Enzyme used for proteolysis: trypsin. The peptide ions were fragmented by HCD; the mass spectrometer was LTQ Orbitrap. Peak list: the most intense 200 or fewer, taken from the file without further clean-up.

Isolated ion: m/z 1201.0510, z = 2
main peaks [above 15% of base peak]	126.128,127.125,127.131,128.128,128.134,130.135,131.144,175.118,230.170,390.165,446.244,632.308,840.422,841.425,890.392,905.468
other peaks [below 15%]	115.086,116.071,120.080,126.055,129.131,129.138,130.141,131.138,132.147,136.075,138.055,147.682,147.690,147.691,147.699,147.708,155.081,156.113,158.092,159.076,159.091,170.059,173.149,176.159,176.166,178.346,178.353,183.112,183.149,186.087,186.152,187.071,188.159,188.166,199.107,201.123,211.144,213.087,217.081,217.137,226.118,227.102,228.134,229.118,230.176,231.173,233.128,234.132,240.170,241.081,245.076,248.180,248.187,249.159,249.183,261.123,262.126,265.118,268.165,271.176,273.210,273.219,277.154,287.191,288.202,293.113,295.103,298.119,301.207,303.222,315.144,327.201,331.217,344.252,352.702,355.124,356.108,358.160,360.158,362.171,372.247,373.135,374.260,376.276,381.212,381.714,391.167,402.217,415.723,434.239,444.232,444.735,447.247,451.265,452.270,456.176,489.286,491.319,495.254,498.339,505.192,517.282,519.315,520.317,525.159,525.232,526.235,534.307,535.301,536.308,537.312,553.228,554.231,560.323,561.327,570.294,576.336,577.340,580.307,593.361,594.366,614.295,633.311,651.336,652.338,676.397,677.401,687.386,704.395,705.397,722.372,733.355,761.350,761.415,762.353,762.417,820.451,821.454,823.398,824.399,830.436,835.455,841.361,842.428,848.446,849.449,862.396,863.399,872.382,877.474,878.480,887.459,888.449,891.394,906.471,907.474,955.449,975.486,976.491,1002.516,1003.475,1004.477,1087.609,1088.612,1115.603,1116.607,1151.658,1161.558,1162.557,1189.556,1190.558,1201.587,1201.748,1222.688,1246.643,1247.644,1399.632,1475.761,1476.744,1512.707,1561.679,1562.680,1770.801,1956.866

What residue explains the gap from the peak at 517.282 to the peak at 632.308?
The gap comes to 115.026. The residue that fits is aspartate (D), residue mass 115.027.

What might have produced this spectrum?
(+229.16)-TDADEELWQEDPYEYIR
Conf.: confident

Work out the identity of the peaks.
ion	m/z
y1 +R	175.118
y2 +I	288.202
y3 +Y	451.265
y4 +E	580.307
y6 +PY	840.422
y7 +D	955.449
b1 +(+229.16)-T	331.217
b2 +D	446.244
b3 +A	517.282
b4 +D	632.308
b5 +E	761.350
b6 +E	890.392
b7 +L	1003.475
b8 +W	1189.556
b11 +QED	1561.679
y1-NH3	158.092
y2-NH3	271.176
y3-NH3	434.239
y6-NH3	823.398
b4-H2O	614.295
b6-H2O	872.382
a1	303.222
a3	489.286
a5	733.355
a6	862.396
a7	975.486
a8	1161.558
internal-QED-H2O	355.124
internal-QED	373.135
internal-PYE	390.165
internal-YEY	456.176
internal-EDPY	505.192
internal-PYEY	553.228
Y immonium	136.075
W immonium	159.091
tag ion	230.170
reporter ion	126.128
reporter ion	127.125
reporter ion	127.131
reporter ion	128.128
reporter ion	128.134
reporter ion	129.131
reporter ion	129.138
reporter ion	130.135
reporter ion	130.141
reporter ion	131.138
reporter ion	131.144
reporter ion 13C	132.147
tag ion 13C	231.173
internal-PYE 13C	391.167
b2 13C	447.247
y3 13C	452.270
internal-PYEY 13C	554.231
b4 13C	633.311
b5 13C	762.353
y6-NH3 13C	824.399
y6 13C	841.425
y6 13C2	842.428
a6 13C	863.399
b6 13C	891.394
a7 13C	976.491
b7 13C	1004.477
a8 13C	1162.557
b8 13C	1190.558